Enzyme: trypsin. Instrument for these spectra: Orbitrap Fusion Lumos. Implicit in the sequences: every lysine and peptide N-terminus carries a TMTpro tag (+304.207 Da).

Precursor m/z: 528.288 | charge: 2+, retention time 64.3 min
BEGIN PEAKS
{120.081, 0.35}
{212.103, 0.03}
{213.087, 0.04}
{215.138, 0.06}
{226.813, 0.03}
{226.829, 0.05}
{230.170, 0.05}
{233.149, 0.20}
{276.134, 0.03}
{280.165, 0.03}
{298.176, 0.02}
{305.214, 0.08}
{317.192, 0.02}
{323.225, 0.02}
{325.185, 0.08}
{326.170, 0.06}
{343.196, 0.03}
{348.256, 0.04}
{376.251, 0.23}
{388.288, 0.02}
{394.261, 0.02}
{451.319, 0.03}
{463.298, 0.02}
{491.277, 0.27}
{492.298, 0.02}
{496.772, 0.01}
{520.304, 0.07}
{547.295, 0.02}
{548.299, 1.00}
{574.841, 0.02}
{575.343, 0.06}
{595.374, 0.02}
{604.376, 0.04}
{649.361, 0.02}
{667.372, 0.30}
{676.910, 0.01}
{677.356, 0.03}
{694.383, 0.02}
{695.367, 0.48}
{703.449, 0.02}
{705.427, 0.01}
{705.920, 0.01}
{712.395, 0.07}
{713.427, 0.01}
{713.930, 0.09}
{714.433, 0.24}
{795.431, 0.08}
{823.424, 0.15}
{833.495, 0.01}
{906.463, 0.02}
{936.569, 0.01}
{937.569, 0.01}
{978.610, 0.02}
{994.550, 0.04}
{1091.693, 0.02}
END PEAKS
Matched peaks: 120.081 = immonium F, 215.138 = y2-H2O+, 233.149 = y2+, 276.134 = int. FQ, 305.214 = intact tag, 343.196 = y3-H2O+, 348.256 = a1+, 376.251 = b1+, 491.277 = b2+, 520.304 = a3+, 548.299 = b3+, 667.372 = a4+, 677.356 = b4-H2O+, 695.367 = b4+, 795.431 = a5+, 823.424 = b5+, 906.463 = b6-H2O+
Ranking:
- AN[Deamidated]GFQTL (prob. 95%)
Chemical formula: C41[13C]7H75N9[15N]2O15; Calculated mass: 1054.5620 Da; Explained intensity: 72%; Source protein: Putative flp pilus assembly protein CpaB (CpaB, Q6MRH1); Species: Bdellovibrio bacteriovorus; Precursor neutral mass: 1054.561 Da; Order not fixed by the main ion series: T6-L7